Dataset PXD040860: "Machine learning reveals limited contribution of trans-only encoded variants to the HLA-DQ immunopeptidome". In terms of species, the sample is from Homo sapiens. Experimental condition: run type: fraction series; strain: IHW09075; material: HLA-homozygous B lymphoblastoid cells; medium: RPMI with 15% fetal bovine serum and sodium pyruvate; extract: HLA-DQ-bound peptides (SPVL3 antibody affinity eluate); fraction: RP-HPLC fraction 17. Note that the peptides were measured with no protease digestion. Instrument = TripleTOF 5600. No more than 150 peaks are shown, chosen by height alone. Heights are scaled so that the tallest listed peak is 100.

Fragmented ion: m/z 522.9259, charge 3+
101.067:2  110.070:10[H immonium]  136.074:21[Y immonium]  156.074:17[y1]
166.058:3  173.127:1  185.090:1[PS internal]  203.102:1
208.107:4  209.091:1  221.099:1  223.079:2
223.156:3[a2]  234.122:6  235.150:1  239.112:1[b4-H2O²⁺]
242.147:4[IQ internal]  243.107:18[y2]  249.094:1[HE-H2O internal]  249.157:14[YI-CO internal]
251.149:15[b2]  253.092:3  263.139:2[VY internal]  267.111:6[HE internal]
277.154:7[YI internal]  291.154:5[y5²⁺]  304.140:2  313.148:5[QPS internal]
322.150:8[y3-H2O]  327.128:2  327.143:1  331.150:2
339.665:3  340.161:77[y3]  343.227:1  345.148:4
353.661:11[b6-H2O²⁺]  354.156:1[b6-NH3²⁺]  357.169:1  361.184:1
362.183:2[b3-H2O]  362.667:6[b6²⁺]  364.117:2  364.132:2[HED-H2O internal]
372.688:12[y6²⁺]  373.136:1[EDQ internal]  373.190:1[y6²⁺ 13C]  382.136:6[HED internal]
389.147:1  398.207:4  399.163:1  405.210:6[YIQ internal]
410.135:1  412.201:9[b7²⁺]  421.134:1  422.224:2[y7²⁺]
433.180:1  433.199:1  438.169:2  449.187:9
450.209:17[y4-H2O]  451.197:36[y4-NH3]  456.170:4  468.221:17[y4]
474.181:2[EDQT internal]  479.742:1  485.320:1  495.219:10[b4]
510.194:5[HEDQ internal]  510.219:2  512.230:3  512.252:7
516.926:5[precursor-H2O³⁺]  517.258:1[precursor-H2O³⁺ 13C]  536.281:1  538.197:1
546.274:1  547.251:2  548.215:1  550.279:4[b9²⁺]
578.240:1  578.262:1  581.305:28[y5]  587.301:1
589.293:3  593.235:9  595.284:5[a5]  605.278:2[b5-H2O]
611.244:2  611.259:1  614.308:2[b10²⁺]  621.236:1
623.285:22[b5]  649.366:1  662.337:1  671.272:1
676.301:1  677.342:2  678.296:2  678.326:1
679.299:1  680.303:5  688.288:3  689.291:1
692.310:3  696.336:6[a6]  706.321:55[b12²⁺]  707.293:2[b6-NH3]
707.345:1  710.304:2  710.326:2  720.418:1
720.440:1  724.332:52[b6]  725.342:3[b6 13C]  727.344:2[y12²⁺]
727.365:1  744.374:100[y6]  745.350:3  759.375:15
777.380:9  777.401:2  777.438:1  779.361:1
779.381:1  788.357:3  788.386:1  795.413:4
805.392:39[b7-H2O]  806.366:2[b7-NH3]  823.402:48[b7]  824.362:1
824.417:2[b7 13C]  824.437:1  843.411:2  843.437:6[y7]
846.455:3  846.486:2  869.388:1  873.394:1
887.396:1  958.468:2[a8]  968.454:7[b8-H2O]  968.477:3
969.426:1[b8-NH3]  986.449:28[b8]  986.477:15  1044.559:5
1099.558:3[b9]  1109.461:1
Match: IHEDQTVYIQPSH
Certainty: firm, 99%
Elemental formula: C69H103N19O23
Matched intensity: 79%
Bond coverage: 11 of 12
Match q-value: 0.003
Observed mass: 1565.756 Da
Order not shown by the fragments: E3-D4